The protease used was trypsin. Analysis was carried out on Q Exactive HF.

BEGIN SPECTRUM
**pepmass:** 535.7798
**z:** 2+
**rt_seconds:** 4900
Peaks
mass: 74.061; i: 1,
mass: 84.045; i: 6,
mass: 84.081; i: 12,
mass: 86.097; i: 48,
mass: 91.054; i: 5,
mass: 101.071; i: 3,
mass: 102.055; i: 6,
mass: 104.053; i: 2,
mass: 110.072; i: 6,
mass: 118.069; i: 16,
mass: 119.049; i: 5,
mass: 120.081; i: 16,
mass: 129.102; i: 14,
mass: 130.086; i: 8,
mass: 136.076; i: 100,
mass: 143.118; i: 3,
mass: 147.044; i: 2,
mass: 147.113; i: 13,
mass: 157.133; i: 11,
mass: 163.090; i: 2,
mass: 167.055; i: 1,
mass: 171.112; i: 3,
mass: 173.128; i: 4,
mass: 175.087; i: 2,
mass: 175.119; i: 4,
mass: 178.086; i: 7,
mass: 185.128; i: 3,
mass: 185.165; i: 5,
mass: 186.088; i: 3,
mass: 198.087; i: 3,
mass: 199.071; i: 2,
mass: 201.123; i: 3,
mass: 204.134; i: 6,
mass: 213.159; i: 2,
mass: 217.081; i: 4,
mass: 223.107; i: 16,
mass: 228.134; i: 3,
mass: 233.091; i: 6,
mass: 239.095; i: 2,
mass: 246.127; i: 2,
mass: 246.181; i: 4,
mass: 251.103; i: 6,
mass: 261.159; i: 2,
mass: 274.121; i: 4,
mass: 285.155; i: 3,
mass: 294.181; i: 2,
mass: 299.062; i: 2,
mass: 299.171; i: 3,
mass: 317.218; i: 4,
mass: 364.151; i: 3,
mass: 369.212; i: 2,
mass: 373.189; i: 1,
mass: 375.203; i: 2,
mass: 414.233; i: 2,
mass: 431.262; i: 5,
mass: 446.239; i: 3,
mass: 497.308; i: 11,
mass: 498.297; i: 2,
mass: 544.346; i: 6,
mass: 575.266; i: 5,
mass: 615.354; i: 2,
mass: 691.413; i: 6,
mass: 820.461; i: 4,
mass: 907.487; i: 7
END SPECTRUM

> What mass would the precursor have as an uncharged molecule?
Mass (neutral) 1069.545 Da, computed as (m/z − 1.00728) × 2.

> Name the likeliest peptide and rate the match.
YSEFLNAVK (99%)

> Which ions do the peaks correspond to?
Imm-E-H2O = 84.045, Imm-K-NH3 = 84.081, Imm-L/I = 86.097, Imm-E = 102.055, Imm-F = 120.081, y1-H2O = 129.102, y1-NH3 = 130.086, Imm-Y = 136.076, internal AV-CO = 143.118, y1 = 147.113, internal AV = 171.112, internal NA = 186.088, internal SE-H2O = 199.071, internal SE = 217.081, a2 = 223.107, internal LN = 228.134, b2-H2O = 233.091, y2 = 246.181, b2 = 251.103, internal FL = 261.159, internal NAV = 285.155, internal LNA = 299.171, y3 = 317.218, internal SEF = 364.151, internal FLN = 375.203, y4-NH3 = 414.233, y4 = 431.262, internal FLNA = 446.239, y5 = 544.346, y6 = 691.413, y7 = 820.461, y8 = 907.487

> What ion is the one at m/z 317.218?
Identity of m/z 317.218: y3 - the last 3 residues (AVK), charge 1+.

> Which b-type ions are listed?
b2.